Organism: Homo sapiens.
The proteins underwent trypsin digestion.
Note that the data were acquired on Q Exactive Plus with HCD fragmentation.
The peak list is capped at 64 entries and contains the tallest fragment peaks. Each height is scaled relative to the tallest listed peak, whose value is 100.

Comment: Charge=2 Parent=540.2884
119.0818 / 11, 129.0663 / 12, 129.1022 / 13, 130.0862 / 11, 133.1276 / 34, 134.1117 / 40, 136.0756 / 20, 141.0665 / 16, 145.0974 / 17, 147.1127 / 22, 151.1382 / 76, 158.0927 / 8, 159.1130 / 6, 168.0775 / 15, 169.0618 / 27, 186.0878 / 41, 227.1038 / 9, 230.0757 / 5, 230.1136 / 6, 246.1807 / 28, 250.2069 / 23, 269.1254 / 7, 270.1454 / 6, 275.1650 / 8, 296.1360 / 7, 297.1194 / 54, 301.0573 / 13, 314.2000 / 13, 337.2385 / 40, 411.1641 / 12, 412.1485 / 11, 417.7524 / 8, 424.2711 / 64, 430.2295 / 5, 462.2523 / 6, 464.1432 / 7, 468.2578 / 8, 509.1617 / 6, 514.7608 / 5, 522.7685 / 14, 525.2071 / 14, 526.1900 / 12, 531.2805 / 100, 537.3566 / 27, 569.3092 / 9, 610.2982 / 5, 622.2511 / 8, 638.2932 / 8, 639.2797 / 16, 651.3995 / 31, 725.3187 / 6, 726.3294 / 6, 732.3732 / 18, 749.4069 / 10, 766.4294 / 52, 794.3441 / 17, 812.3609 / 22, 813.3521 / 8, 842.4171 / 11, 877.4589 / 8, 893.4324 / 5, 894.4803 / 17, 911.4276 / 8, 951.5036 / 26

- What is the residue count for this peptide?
  10 amino acid residues.

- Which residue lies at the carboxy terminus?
  Lysine, K.

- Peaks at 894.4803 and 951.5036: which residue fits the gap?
  Subtraction gives 57.0233, which matches the residue mass of glycine (G) (57.0215).

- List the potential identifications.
  QGQDNLSSVK[+4.0251] - 0.99

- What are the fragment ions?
  133.1276: y1-H2O, 134.1117: y1-NH3, 151.1382: y1, 158.0927: a2, 168.0775: b2-H2O, 169.0618: b2-NH3, 186.0878: b2, 230.0757: internal DN, 250.2069: y2, 296.1360: b3-H2O, 297.1194: b3-NH3, 337.2385: y3, 411.1641: b4-H2O, 412.1485: b4-NH3, 424.2711: y4, 525.2071: b5-H2O, 526.1900: b5-NH3, 531.2805: precursor-H2O^2, 537.3566: y5, 638.2932: b6-H2O, 639.2797: b6-NH3, 651.3995: y6, 725.3187: b7-H2O, 749.4069: y7-NH3, 766.4294: y7, 812.3609: b8-H2O, 877.4589: y8-NH3, 894.4803: y8, 911.4276: b9-H2O, 951.5036: y9

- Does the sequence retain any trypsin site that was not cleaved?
  No missed cleavages.

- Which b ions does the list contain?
  b2.